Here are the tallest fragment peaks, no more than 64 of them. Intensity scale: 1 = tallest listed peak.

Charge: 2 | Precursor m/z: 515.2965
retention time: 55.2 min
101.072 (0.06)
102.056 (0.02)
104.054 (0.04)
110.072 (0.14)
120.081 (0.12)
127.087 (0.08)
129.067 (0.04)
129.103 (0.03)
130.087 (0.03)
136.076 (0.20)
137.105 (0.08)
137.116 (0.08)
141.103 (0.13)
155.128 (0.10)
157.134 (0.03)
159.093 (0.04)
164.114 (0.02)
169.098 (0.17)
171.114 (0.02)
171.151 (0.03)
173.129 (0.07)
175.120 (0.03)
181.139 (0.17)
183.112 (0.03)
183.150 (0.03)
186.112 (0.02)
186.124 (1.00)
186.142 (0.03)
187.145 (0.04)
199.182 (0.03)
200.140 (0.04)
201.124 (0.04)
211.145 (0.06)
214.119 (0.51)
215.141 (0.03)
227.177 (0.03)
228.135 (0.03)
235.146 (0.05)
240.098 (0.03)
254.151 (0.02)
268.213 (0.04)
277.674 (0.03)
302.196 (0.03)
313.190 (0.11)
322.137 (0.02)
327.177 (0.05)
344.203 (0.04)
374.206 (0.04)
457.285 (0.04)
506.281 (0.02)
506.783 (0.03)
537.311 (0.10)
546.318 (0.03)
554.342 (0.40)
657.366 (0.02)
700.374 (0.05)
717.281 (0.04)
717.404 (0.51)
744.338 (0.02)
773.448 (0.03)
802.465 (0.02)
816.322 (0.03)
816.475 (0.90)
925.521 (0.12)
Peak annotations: a_2+ (186.124), y_6+ (816.475), b_2+ (214.119), y_5+ (717.404), y_4+ (554.342), Y immonium (136.076), y_1+ (181.139), b_3+ (313.190), y_4-NH3+ (537.311), internal PL (211.145), y_2-NH3+ (327.177), y_5-NH3+ (700.374), internal YPL (374.206), y_2+ (344.203), y_3+ (457.285), prec-NH3++ (506.783), internal PL-CO (183.150), y_4++ (277.674), y_1-NH3+ (164.114)
Best candidate: NVVYPLYR[Label:13C(6)] [0.99]
PTMs: a heavy SILAC label on R8
Formula: C43[13C]6H74N12O12
Precursor mass error: +3.3 ppm
Matched intensity: 66%
Bonds covered: 6 of 7
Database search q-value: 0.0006
Organism: Homo sapiens
Neutral mass: 1028.578 Da

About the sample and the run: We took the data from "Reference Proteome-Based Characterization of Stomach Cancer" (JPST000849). Species sampled: Homo sapiens. Digestion: trypsin. Fragmentation by HCD; spectra measured on Q Exactive.